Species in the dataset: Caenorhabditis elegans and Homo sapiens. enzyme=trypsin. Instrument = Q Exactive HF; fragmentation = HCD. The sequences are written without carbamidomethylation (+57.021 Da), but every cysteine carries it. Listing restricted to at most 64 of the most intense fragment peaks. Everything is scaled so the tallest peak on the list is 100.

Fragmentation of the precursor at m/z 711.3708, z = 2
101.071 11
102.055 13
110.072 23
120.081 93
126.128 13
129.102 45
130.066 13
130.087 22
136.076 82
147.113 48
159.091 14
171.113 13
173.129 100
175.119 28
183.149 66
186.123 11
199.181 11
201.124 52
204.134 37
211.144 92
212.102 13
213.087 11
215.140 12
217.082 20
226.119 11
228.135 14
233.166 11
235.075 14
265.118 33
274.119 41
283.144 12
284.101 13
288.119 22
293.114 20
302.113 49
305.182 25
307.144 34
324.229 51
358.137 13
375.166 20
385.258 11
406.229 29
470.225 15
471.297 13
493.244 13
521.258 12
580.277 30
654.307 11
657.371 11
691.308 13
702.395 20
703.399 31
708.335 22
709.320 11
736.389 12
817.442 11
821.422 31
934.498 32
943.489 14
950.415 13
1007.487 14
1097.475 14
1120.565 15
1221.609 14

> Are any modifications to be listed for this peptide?
The answer is no.

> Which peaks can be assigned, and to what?
101.07 → imm. Q
129.10 → y1-H2O
130.09 → y1-NH3
147.11 → y1
173.13 → a2
201.12 → b2
288.12 → int(TDA)
307.14 → y2
470.23 → b5-H2O
493.24 → y4
580.28 → y5
691.31 → y6-NH3
708.34 → y6
821.42 → y7
934.50 → y8
1120.57 → y10
1221.61 → y11

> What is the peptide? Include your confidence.
SLTDALLQSSVCK
Confidence in the match: near certain, 99%

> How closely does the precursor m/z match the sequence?
Theory gives m/z 711.3689; the error is then +2.7 ppm.